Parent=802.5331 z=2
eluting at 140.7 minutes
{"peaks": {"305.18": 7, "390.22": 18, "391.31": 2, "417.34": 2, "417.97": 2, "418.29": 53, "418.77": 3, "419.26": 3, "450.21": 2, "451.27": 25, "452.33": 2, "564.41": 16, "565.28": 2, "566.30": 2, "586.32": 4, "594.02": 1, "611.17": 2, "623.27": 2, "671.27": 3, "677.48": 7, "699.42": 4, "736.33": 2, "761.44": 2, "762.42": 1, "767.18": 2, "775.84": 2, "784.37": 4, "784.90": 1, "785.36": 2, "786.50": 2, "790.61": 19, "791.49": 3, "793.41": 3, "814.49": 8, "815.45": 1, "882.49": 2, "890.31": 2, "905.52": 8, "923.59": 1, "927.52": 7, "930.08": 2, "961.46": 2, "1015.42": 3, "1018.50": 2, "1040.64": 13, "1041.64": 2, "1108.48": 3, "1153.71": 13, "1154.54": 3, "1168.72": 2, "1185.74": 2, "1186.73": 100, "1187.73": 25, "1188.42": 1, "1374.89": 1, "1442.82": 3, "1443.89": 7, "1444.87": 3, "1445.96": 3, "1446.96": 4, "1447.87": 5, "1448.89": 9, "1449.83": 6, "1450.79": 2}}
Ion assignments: y1 +K[TMTpro] 451.27; y2 +I 564.41; y3 +L 677.48; y4 +L 790.61; y5 +D 905.52; y8 +PAL 1186.73; b1 +[TMTpro]-I 418.29; b3 +PA 586.32; b4 +L 699.42; b5 +D 814.49; b6 +L 927.52; b7 +L 1040.64; b8 +I 1153.71; y8-H2O 1168.72; a1 390.22; precursor-H2O 2+ 793.41; y1 iso1 452.33; y2 iso1 565.28; y4 iso1 791.49; b5 iso1 815.45; b7 iso1 1041.64; b8 iso1 1154.54; y8 iso1 1187.73
What it could be:
- [TMTpro]-IPALDLLIK[TMTpro] (confident)
Mods: a TMTpro tag on the N-terminus and a TMTpro tag on K9 | Calculated monoisotopic mass: 1603.0570 Da | Error: -3.3 ppm | Bonds covered: 7 of 8 | Species: Homo sapiens | Precursor neutral mass: 1603.052 Da | Stretches of unproven order: P2-A3

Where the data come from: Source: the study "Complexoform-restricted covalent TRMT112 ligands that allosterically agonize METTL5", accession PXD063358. The sample is from Homo sapiens. Sample details: strain: Ramos; material: cells; extract: streptavidin enrichment of probe-labelled proteins (protein-directed ABPP); method: TMT multiplex, MS3, Orbitrap; multiplexed conditions: DMSO or competitors FWG-1A, FWG-1B, FWG-2A, FWG-2B (50 µM, 3 h) followed by alkyne probes FWG-3A, FWG-3B, FWG-4A, FWG-4B (10 µM, 1 h); fraction: 10. Digestion was done with trypsin. Ion dissociation was performed by CID. Fragment m/z values are accurate only to about 0.5.